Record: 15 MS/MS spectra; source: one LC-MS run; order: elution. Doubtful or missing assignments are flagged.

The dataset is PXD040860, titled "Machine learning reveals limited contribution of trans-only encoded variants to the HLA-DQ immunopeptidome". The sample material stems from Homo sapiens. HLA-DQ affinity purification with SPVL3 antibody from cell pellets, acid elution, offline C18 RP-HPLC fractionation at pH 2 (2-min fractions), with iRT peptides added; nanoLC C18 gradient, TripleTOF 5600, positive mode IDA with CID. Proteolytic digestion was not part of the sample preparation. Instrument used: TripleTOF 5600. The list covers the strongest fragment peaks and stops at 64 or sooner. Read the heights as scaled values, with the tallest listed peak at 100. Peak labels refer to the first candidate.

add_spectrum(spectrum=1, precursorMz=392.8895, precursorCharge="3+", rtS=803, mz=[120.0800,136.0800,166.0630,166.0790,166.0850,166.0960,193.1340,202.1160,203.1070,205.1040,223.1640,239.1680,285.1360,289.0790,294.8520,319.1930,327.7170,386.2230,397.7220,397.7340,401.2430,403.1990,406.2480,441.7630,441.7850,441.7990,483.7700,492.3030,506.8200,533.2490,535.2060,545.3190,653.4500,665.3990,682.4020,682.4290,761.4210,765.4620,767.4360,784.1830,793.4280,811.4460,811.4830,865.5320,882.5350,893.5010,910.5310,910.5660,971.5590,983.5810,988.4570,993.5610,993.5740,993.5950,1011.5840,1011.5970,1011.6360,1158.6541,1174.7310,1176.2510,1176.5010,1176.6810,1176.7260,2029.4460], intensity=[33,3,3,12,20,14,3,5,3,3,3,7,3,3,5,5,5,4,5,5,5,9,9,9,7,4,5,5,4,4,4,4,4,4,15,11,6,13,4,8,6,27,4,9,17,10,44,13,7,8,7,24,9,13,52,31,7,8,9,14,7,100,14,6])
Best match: no reliable match

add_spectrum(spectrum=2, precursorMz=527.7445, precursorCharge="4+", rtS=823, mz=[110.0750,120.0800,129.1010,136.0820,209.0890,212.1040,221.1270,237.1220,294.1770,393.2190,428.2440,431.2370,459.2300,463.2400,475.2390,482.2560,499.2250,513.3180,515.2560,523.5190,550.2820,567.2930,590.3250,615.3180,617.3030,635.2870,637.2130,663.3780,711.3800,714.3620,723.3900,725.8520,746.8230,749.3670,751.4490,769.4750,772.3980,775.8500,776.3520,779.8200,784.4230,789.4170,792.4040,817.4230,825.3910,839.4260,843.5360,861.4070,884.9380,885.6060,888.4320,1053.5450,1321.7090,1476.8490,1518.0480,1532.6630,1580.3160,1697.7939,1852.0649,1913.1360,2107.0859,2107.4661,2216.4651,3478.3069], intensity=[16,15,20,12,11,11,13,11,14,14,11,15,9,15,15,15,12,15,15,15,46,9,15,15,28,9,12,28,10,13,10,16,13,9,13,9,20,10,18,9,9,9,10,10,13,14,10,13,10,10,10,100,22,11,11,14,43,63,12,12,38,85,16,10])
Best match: none found

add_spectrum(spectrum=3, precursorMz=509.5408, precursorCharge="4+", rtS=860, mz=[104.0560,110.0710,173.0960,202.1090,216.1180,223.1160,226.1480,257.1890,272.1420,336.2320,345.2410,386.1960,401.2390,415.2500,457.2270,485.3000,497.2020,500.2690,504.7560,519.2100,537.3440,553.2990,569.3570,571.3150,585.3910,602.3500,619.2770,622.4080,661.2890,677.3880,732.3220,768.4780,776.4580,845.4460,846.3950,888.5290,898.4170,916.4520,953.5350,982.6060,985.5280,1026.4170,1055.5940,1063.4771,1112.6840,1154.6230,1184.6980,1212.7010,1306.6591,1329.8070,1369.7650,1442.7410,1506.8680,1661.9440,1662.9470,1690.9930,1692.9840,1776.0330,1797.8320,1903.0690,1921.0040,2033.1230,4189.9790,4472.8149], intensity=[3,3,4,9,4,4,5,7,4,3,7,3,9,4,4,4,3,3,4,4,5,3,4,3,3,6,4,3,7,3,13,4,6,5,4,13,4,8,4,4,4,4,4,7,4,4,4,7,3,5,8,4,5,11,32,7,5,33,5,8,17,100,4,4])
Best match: no peptide assigned

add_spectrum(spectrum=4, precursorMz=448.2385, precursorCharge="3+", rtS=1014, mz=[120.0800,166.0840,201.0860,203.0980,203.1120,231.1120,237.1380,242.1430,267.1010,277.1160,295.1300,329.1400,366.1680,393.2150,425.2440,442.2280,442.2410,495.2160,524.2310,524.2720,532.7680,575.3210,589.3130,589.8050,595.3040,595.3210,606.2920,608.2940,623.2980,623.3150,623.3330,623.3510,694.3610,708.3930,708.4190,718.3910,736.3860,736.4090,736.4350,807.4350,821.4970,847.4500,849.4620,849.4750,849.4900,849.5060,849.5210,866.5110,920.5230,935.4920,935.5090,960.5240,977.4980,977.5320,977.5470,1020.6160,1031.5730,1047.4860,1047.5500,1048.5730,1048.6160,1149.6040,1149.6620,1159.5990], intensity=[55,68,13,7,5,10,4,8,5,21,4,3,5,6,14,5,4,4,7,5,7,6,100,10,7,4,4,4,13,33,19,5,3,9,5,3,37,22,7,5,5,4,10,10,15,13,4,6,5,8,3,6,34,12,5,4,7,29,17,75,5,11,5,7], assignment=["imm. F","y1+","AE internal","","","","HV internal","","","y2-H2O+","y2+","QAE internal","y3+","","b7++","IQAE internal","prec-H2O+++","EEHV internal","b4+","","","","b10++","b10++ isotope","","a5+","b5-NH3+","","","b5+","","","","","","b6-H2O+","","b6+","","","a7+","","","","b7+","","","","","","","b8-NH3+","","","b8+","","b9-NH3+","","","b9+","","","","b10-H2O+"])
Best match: KEEHVIIQAEF
Posterior probability: 95%
Molecular formula: C61H95N15O19
Precursor error: +0.6 ppm
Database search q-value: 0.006

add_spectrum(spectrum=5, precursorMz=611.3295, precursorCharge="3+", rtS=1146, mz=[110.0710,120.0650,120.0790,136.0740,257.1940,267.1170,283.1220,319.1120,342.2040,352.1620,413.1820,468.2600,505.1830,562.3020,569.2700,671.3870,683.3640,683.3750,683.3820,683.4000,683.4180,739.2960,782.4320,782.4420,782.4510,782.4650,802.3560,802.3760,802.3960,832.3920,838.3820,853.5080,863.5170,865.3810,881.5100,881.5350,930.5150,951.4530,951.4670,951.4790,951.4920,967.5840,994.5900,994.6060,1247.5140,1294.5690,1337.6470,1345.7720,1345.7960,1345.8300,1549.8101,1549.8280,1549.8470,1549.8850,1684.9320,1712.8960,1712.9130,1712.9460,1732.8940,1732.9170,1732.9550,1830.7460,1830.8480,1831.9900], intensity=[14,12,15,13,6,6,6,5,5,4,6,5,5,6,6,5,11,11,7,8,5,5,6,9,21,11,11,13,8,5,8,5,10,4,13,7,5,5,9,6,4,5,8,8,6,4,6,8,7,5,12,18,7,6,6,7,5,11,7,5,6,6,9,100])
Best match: no confident match

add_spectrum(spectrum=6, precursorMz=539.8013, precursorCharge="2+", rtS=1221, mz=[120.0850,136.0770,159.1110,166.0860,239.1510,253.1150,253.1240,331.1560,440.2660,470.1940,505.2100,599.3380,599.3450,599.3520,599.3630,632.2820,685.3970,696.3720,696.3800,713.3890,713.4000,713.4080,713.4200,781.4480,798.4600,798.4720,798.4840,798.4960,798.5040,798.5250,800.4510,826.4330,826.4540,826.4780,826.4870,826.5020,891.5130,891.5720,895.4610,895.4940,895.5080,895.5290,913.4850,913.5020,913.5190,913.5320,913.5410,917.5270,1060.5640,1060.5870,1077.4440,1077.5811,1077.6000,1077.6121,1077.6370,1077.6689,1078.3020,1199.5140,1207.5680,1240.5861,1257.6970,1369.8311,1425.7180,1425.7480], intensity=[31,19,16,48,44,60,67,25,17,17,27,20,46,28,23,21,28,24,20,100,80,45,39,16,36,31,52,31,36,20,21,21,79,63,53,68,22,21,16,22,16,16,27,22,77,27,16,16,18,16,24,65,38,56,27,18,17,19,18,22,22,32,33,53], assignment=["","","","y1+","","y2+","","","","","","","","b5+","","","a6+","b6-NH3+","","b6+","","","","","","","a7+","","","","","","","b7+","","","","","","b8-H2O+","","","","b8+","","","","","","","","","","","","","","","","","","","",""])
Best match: ILRTDNISF
Posterior probability: 90%
Molecular formula: C48H79N13O15
Precursor error: +5.7 ppm
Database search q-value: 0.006

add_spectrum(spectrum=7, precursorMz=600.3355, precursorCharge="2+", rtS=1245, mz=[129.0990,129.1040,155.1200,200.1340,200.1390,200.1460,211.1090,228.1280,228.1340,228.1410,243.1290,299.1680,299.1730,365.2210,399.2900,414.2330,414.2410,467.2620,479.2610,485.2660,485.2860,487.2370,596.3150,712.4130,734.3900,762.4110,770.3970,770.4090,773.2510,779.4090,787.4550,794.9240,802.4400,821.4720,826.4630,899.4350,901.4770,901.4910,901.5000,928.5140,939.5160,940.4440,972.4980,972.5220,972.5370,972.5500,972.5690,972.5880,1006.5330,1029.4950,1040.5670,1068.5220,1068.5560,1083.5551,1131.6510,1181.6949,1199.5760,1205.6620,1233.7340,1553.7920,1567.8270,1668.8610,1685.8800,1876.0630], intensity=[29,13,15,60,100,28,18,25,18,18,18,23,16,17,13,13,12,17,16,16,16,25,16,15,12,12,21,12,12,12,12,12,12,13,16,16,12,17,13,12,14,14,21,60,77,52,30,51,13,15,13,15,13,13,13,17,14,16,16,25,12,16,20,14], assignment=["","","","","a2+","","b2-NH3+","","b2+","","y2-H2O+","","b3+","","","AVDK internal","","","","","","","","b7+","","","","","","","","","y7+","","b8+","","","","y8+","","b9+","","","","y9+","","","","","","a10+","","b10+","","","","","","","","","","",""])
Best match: NIAVDKANLEI
Posterior probability: 95%
Molecular formula: C52H90N14O18
Precursor error: +0.6 ppm
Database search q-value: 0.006

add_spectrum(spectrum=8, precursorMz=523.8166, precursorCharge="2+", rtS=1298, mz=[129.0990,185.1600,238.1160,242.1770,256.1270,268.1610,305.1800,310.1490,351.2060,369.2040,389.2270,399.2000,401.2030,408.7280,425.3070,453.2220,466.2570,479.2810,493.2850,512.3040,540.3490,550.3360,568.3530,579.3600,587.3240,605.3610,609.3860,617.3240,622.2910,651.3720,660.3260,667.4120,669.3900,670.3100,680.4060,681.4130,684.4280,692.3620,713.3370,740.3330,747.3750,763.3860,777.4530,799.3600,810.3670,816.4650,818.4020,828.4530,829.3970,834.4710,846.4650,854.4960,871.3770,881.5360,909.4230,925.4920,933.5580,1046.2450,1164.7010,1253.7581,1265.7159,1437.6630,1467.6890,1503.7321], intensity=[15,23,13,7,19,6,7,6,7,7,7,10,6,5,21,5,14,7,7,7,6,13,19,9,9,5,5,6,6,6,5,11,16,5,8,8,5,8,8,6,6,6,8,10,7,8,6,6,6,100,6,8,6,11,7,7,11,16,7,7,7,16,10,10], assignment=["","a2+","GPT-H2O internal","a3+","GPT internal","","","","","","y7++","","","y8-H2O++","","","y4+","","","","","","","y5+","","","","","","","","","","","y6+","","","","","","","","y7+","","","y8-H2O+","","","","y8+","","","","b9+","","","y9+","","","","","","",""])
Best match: IVGPTLKATF
Posterior probability: 98%
Molecular formula: C50H83N11O13
Precursor error: +1.4 ppm
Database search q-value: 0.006

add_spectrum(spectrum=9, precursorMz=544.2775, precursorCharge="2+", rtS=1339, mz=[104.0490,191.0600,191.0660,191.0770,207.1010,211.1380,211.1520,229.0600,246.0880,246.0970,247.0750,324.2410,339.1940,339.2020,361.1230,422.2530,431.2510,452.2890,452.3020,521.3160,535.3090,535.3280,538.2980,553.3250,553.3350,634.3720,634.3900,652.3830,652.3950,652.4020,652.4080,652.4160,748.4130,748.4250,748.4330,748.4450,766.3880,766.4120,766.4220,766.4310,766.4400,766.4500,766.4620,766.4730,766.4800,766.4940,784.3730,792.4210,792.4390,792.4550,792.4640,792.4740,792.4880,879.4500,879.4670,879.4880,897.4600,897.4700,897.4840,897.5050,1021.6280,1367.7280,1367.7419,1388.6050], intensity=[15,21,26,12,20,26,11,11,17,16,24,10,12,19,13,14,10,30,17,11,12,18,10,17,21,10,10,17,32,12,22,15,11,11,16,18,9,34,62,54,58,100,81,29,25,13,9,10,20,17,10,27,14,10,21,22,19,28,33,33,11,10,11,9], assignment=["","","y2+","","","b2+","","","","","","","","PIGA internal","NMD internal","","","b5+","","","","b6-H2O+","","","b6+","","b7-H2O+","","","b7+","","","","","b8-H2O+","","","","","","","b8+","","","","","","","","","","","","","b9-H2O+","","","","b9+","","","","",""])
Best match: LPIGATVNMDG
Posterior probability: 95%
Molecular formula: C46H78N12O16S
Precursor error: +2.3 ppm
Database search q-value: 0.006

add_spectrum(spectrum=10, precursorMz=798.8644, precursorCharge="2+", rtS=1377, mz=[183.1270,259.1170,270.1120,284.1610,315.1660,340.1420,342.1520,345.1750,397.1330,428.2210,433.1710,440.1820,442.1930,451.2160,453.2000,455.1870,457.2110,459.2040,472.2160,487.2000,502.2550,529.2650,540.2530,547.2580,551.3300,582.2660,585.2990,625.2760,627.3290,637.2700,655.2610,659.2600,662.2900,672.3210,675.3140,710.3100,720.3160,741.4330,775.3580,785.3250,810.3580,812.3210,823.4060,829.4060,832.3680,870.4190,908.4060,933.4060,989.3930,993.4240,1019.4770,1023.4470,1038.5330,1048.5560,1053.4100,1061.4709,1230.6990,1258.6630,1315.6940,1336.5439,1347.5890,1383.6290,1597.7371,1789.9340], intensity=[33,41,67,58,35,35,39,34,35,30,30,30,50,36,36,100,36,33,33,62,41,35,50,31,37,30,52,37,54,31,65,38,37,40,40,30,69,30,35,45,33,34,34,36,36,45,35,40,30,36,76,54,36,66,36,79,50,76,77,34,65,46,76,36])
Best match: unknown

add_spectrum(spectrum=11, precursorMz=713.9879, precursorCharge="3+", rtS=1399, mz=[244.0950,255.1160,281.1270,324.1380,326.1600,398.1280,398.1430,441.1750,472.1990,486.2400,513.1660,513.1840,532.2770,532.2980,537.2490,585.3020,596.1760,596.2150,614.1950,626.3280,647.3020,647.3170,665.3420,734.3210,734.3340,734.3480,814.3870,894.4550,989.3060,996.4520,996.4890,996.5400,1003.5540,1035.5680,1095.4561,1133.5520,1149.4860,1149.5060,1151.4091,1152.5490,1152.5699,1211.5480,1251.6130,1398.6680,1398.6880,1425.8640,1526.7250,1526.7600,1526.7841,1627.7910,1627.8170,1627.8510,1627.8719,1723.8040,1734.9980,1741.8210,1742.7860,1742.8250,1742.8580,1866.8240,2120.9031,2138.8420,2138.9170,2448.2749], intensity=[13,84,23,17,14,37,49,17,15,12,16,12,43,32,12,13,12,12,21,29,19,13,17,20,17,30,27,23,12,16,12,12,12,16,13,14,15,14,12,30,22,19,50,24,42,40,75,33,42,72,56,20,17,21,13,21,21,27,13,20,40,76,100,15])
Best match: unknown

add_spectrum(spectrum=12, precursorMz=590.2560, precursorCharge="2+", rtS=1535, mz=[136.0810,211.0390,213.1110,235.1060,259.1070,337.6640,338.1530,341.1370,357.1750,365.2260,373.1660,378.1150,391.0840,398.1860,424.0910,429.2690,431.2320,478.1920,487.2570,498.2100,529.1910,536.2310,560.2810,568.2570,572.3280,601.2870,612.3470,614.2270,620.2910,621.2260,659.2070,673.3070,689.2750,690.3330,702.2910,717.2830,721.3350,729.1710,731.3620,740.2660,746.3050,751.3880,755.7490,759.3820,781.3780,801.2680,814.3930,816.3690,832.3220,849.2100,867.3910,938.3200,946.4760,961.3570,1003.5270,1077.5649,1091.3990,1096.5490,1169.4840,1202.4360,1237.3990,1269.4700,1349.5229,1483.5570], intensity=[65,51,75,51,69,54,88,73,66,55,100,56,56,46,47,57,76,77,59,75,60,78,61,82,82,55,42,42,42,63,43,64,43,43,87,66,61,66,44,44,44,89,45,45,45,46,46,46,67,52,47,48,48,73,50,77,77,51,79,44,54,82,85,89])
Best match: none found

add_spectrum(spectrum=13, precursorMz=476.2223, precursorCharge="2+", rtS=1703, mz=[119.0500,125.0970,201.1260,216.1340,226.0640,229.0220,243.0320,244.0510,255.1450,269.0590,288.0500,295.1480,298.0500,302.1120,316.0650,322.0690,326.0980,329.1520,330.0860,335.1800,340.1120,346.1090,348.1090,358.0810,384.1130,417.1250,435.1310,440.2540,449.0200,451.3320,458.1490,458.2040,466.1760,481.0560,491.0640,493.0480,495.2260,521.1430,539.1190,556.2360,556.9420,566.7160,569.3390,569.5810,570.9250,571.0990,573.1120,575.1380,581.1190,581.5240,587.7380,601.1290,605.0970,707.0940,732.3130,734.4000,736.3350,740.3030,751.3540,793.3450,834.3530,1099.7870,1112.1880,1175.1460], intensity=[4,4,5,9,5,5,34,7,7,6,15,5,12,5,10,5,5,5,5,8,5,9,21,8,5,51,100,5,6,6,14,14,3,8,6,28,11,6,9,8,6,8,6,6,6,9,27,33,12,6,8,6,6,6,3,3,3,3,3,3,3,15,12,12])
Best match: no peptide assigned

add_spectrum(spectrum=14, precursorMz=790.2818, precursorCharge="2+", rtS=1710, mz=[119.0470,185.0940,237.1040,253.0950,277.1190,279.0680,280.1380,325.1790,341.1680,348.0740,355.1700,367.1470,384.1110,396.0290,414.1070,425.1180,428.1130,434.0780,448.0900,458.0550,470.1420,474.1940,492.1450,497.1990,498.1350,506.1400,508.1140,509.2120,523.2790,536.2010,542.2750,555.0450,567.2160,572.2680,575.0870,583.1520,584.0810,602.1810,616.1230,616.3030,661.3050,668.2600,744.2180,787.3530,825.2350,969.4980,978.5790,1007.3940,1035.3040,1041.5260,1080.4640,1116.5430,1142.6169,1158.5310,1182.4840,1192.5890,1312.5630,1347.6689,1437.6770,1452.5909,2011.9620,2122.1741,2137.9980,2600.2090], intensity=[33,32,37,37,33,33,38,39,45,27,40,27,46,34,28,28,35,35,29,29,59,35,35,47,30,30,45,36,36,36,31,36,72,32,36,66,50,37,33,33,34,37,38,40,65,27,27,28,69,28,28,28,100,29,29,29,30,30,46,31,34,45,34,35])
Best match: unassigned

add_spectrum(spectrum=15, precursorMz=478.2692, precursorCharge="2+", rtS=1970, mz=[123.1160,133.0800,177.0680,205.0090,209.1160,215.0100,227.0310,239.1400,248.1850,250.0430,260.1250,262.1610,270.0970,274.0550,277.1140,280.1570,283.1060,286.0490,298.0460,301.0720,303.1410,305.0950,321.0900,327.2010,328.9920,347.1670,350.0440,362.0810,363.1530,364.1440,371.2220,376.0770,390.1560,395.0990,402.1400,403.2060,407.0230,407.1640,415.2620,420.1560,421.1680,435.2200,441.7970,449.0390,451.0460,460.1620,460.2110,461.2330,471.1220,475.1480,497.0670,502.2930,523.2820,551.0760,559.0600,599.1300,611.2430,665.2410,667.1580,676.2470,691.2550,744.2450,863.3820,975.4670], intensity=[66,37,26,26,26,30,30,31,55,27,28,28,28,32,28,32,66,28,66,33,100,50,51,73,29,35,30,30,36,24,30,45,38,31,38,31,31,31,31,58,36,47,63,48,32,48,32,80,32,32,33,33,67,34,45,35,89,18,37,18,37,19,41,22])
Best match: none found